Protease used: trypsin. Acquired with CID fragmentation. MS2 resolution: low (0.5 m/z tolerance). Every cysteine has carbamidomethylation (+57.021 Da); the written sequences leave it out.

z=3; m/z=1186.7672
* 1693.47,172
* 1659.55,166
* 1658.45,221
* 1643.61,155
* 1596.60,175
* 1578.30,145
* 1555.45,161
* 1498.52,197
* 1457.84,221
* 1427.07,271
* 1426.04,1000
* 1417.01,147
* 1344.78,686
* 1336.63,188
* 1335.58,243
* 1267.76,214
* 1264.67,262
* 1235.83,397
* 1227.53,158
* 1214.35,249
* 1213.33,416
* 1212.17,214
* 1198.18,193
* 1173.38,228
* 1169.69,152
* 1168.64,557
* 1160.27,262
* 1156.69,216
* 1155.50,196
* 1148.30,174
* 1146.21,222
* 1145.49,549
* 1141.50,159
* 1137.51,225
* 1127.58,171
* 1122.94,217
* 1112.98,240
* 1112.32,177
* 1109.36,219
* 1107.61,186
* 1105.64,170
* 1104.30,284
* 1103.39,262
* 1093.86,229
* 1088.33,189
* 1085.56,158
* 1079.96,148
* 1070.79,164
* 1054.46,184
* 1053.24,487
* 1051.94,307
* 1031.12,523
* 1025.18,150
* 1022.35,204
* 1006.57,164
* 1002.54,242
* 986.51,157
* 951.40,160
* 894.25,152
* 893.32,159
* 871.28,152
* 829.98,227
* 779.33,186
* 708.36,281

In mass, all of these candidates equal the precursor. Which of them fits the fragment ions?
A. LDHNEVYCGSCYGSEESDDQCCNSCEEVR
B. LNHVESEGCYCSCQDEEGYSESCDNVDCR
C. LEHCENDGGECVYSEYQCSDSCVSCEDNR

LDHNEVYCGSCYGSEESDDQCCNSCEEVR (A). b and y ion matches: 25 for A, 5 for B and 4 for C.

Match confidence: high, 99%
What each peak is:
| m/z | ion |
|---|---|
| 1426.04 | y23²⁺ |
| 1344.78 | y22²⁺ |
| 1031.12 | y17²⁺ |
| 1053.24 | y8 |
| 1213.33 | y9 |
| 1235.83 | y20²⁺ |
| 1051.94 | b18²⁺ |
| 708.36 | b6 |
| 1264.67 | y21²⁺ |
| 1214.35 | y9 M+1 |
| 1335.58 | b11 or y22-H2O²⁺ |
| 1002.54 | y16²⁺ |
| 1173.38 | b20²⁺ |
| 1658.45 | y13 |
| 1109.36 | b19²⁺ |
| 1498.52 | b12 |
| 1088.33 | b9 |
| 779.33 | y6 |
| 1112.32 | y18²⁺ |
| 1659.55 | y13 M+1 |
| 1555.45 | b13 |
| 893.32 | y7 |
| 871.28 | b7 |